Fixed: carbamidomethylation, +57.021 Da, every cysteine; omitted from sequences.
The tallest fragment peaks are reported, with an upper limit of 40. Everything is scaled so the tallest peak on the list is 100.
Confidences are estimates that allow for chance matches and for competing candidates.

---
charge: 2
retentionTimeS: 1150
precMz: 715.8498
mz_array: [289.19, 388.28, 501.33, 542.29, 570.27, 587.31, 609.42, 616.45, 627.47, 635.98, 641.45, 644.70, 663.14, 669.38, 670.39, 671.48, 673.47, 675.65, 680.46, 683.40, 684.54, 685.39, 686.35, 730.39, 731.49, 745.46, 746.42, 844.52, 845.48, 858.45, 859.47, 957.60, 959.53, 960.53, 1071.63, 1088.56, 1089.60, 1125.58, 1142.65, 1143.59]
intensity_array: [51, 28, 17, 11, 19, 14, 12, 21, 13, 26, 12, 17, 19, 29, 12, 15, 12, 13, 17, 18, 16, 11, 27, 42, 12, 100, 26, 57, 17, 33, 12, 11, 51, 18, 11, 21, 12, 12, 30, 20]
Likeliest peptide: AAAEETQNDLVGGR
Chance of being right: 0.99
Other candidates: none found
Modifications: none
Chemical formula: C57H95N19O24
Precursor error: +3.7 ppm
Precursor neutral mass: 1429.685 Da
Termini: one end was not made by the enzyme
Peak identities: y3+ 289.19; y4+ 388.28; y5+ 501.33; y11++ 609.42; y6+ 616.45; y13-H2O++ 671.48; y13++ 680.46; b7-H2O+ 683.40; y7+ 730.39; y7+ M+1 731.49; y8+ 858.45; y8+ M+1 859.47; y9+ 959.53; y9+ M+1 960.53; y10+ 1088.56; y10+ M+1 1089.60; b11-NH3+ 1125.58; b11+ 1142.65; b11+ M+1 1143.59

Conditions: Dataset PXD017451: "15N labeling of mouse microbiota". Stool protein extracted with SDS/urea buffer; day 0 light sample spiked 1:1 into each 15N-labelled sample; in-solution trypsin digestion; LC-MS/MS on LTQ Orbitrap Elite. Experimental condition: organism: Mus musculus gut microbiota; material: stool; treatment: 15N-labelled diet; mixture: labelled sample plus unlabelled day 0 reference. Protein cleavage by trypsin. Acquisition details: instrument LTQ Orbitrap Elite, fragmentation CID. Fragment tolerance: 0.5 m/z.